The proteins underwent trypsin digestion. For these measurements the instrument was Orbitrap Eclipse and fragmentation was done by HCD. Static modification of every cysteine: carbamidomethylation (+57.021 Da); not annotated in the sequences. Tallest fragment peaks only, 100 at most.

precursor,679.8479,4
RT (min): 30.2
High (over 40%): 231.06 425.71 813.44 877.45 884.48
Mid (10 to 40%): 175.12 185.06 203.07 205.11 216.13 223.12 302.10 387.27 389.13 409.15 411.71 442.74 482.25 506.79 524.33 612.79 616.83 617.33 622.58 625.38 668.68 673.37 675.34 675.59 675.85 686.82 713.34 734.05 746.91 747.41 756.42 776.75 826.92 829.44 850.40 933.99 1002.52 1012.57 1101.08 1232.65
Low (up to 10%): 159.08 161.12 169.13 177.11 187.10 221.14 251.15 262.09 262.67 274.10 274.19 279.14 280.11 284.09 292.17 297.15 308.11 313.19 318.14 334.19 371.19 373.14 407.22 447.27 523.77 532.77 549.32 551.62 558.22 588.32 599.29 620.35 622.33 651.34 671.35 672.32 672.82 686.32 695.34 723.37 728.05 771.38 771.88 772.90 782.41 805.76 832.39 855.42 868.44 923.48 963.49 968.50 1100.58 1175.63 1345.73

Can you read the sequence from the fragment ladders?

Precursor m/z 679.8479 at 4+ works out to 2715.362 Da neutral mass.

Start at 19.018 (water plus a proton) and follow the y series from the C-terminus:
y1 175.12: +156.10 = R
y2 274.19: +99.07 = V
y3 387.27: +113.08 = L/I
y4 524.33: +137.06 = H
y5 625.38: +101.05 = T
y6 756.42: +131.04 = M
y7 813.44: +57.02 = G
y8 884.48: +71.04 = A
y9 1012.57: +128.09 = K
y10 1175.63: +163.06 = Y
y11 1232.65: +57.02 = G
y12 1345.73: +113.08 = L/I
From the last y ion up to MH+: 1370.64 = a gap that this step does not resolve

The b series is read from the N-terminus and starts from a proton (1.007):
b2 231.06: +230.05 = a mass that would fit D + D
b3 302.10: +71.04 = A
b4 389.13: +87.03 = S
b? 713.34: +324.21 = a gap that this step does not resolve
b? 850.40: +137.06 = H
b? 963.49: +113.09 = L/I

Joining the ladders at b 963.49 and y 1345.73: 408.16 = a gap that this step does not resolve

Sequence with mass gaps: (230.05 Da)AS(324.21 Da)HL(408.16 Da)LGYKAGMTHLVR. L is written for L/I.

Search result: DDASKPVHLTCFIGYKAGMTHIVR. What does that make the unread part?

230.05: DD, 230.054 by calculation
324.21: KPV, 324.216 by calculation
408.16: TC[Carbamidomethyl]F, 408.147 by calculation
Whole peptide: calculated 2715.363 Da, measured 2715.362.

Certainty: high, 99%
Labelled peaks: 175.12 y(1) | 274.19 y(2) | 387.27 y(3) | 524.33 y(4) | 262.67 y(4)++ | 625.38 y(5) | 313.19 y(5)++ | 756.42 y(6) | 813.44 y(7) | 407.22 y(7)++ | 884.48 y(8) | 442.74 y(8)++ | 1012.57 y(9) | 506.79 y(9)++ | 1175.63 y(10) | 588.32 y(10)++ | 1232.65 y(11) | 616.83 y(11)++ | 1345.73 y(12) | 673.37 y(12)++ | 746.91 y(13)++ | 826.92 y(14)++ | 551.62 y(14)+++ | 877.45 y(15)++ | 933.99 y(16)++ | 1002.52 y(17)++ | 668.68 y(17)+++ | 1100.58 y(19)++ | 734.05 y(19)+++ | 776.75 y(20)+++ | 805.76 y(21)+++ | 829.44 y(22)+++ | 622.33 y(22)++++ | 231.06 b(2) | 302.10 b(3) | 389.13 b(4) | 713.34 b(7) | 850.40 b(8) | 425.71 b(8)++ | 963.49 b(9) | 482.25 b(9)++ | 532.77 b(10)++ | 612.79 b(11)++ | 686.32 b(12)++ | 771.38 b(14)++ | 868.44 y(15)-H2O++ | 284.09 b(3)-H2O | 695.34 b(7)-H2O | 832.39 b(8)-H2O | 523.77 b(10)-H2O++ | 203.07 a(2) | 274.10 a(3) | 675.34 parent-H2O++++ | 675.59 parent-NH3++++ | 159.08 internal AS | 216.13 internal SK | 251.15 internal HL | 262.09 internal TC | 280.11 internal CF-CO | 292.17 internal YK | 308.11 internal CF | 334.19 internal PVH | 409.15 internal TCF | 447.27 internal PVHL | 617.33 y(11)++ 13C | 622.58 y(22)++++ 13C | 675.85 parent-NH3++++ 13C | 686.82 b(12)++ 13C | 747.41 y(13)++ 13C | 771.88 b(14)++ 13C | 1101.08 y(19)++ 13C